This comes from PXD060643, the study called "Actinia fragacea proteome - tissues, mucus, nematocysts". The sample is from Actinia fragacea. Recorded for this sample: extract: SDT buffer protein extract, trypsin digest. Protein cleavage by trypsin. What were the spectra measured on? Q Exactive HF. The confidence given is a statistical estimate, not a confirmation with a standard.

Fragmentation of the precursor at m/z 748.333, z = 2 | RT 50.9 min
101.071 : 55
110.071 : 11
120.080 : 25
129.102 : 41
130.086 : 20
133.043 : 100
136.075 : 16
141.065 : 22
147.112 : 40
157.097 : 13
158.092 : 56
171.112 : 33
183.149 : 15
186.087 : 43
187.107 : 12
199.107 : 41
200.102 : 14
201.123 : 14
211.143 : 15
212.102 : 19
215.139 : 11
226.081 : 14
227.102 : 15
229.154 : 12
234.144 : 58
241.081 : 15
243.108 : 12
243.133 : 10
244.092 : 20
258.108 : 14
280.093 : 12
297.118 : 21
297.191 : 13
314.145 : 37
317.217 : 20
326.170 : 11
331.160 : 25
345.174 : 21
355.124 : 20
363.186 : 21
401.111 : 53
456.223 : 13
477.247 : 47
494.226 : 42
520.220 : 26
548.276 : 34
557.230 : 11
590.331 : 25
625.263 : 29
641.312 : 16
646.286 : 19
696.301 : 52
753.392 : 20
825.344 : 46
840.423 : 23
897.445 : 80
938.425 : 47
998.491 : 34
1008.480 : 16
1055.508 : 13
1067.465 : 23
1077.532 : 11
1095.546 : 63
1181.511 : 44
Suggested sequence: [Gln->pyro-Glu]-QEC[Carbamidomethyl]PTGSYIC[Carbamidomethyl]GLK, 99%
Modifications: cyclisation to pyroglutamate on the N-terminus, carbamidomethylation on C3 and carbamidomethylation on C10; Formula: C63H98N16O22S2; Explained intensity: 39%; Bond coverage: 10 of 12; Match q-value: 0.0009
Explained peaks: imm(C(cam)) 133.043; y8 897.445; y10 1095.546; imm(Q) 101.071; b3 401.111; y4 477.247; y1-18 129.102; y1 147.112; y9 998.491; y10^2+ 548.276; y5 590.331; y7 840.423; y3 317.217; y6 753.392; y1-17 130.086; imm(Y) 136.075; b2 241.081; y10-18 1077.532
Probably mixed in: NAQNELEAMMESK/2 at m/z 747.83, with b2 186.087; y2 234.144; b3 314.145; y3 363.186; y4 494.226; b5 557.230; y5 625.263; y6 696.301; y7 825.344; y8 938.425; y9 1067.465; y10 1181.511